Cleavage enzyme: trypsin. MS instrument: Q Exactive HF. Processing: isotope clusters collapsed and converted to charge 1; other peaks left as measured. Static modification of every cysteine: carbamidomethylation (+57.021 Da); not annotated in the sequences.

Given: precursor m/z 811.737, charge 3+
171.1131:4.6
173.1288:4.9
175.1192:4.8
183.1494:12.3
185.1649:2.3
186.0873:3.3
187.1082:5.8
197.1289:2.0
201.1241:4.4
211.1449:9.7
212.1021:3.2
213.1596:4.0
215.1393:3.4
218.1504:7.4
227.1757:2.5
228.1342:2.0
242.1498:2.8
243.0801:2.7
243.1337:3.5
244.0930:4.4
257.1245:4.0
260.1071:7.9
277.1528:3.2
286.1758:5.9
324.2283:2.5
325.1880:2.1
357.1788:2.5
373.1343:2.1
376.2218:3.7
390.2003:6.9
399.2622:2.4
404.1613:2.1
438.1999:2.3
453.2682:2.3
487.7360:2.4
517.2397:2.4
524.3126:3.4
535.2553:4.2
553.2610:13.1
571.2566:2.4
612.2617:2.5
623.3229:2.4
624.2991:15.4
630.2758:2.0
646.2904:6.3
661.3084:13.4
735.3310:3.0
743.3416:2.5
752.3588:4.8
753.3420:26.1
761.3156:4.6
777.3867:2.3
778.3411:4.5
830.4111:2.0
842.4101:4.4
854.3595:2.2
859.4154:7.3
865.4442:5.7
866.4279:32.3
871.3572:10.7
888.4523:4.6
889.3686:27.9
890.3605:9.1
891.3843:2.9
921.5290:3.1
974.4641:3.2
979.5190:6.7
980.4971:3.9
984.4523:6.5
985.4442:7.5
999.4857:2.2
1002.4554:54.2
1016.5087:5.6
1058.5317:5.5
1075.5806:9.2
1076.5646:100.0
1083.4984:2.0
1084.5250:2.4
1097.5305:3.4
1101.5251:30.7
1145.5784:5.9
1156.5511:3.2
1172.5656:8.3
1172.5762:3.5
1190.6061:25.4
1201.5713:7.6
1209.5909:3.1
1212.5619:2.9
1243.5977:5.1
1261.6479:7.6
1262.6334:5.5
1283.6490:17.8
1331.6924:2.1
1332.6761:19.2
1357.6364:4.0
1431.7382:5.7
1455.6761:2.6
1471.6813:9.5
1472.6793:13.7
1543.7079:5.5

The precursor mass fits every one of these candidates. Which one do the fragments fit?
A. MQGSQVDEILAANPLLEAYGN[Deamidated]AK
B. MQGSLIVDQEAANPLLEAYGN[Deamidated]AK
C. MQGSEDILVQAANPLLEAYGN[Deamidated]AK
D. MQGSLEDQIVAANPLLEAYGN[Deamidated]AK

Best fit: D
b and y ions matched to peaks: 17 for A, 18 for B, 18 for C and 23 for D.

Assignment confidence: 98%
Explained peaks: int VA at 171.1131; int PL-CO at 183.1494; int IV-CO at 185.1649; int QG at 186.0873; y2-NH3 at 201.1241; int PL at 211.1449; int NP at 212.1021; int IV at 213.1596; int LE-CO at 215.1393; y2 at 218.1504; int LL at 227.1757; int QI at 242.1498; b2-NH3 at 243.0801; int LE at 243.1337; int DQ at 244.0930; int AAN at 257.1245; b2 at 260.1071; int PLL at 324.2283; int NPL at 325.1880; int DQI at 357.1788; int EDQ at 373.1343; y4 at 390.2003; b4 at 404.1613; int PLLE at 453.2682; b5 at 517.2397; y5 at 553.2610; y6 at 624.2991; b6 at 646.2904; y7-H2O at 735.3310; y7 at 753.3420; b7 at 761.3156; y8 at 866.4279; b8-H2O at 871.3572; b8 at 889.3686; a9 at 974.4641; y9 at 979.5190; b9-H2O at 984.4523; b9 at 1002.4554; y10 at 1076.5646; b10 at 1101.5251; b11 at 1172.5656; y11 at 1190.6061; b12 at 1243.5977; y12 at 1261.6479; y13 at 1332.6761; b13 at 1357.6364; y14 at 1431.7382